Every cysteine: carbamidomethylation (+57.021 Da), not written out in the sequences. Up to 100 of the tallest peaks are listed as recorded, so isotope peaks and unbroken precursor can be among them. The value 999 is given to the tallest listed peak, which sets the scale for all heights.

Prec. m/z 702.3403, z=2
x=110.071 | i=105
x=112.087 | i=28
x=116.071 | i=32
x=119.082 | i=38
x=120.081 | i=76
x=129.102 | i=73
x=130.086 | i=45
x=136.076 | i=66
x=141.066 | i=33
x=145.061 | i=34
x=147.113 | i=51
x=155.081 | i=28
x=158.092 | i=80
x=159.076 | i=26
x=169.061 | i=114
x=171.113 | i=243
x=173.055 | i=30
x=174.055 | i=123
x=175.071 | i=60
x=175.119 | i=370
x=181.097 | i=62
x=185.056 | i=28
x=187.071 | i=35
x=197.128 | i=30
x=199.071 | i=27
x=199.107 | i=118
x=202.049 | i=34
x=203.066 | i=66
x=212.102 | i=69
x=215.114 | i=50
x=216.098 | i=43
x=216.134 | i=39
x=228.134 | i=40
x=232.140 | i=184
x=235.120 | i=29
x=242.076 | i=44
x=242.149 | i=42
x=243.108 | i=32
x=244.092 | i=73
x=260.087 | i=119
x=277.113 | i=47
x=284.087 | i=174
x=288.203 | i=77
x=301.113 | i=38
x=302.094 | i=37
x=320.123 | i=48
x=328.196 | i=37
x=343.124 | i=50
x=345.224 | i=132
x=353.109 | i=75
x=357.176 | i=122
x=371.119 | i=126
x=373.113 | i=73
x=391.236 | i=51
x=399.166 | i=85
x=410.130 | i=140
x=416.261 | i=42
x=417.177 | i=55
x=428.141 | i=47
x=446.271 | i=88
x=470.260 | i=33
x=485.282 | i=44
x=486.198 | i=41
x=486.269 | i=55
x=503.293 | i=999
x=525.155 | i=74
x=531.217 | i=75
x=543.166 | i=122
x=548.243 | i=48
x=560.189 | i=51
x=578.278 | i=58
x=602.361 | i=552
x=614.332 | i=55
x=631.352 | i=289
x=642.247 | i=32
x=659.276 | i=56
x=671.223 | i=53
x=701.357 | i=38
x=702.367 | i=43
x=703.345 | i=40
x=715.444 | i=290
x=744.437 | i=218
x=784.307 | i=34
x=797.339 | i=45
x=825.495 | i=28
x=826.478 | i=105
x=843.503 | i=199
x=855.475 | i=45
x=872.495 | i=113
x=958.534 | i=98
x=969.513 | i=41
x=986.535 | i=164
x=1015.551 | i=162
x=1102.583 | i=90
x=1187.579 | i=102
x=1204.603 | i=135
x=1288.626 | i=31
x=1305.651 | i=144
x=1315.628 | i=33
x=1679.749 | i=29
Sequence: EGDSGDQLVGTLGR
Posterior probability: 0.99
Mods: none; Molecular formula: C56H94N18O24; Theoretical neutral mass: 1402.6688 Da; Precursor mass error: -2.0 ppm; Explained intensity: 57%; Backbone bonds with an ion: 12 of 13; Stretches of unproven order: E1-G2
Fragment ions:
112.087: R-NH3 immonium
145.061: internal-SG
158.092: y1-NH3
159.076: a2
169.061: b2-H2O
171.113: internal-LG
173.055: internal-GD
175.071: internal-DS-CO
175.119: y1
185.056: internal-DS-H2O
187.071: b2
203.066: internal-DS
215.114: y2-NH3
216.098: internal-DQ-CO
232.140: y2
242.076: internal-GDS-H2O
242.149: internal-QL
244.092: internal-DQ
260.087: internal-GDS
284.087: b3-H2O
301.113: internal-GDQ
302.094: b3
328.196: y3-NH3
345.224: y3
357.176: internal-DQL
371.119: b4-H2O
428.141: b5-H2O
446.271: y4
485.282: y5-H2O
486.269: y5-NH3
503.293: y5
543.166: b6-H2O
602.361: y6
671.223: b7-H2O
715.444: y7
784.307: b8-H2O
825.495: y8-H2O
826.478: y8-NH3
843.503: y8
958.534: y9
1015.551: y10
1102.583: y11

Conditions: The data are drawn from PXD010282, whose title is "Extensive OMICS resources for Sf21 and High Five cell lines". Species listed for the study: Spodoptera frugiperda and Trichoplusia ni. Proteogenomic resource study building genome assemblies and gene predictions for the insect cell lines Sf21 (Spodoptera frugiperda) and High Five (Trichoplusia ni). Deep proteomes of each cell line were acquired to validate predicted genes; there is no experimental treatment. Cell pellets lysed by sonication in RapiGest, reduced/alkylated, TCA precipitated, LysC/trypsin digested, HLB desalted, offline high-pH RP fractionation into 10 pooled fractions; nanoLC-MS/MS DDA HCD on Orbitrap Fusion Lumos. Experimental condition: strain: Sf21; material: cells; extract: tryptic peptides, high pH reversed-phase prefractionated; method: MaxQuant Andromeda peak list, HCD FTMS. Digestion: trypsin. Peaks come from MaxQuant's processed lists, in which most multiply charged fragments are given as 1+.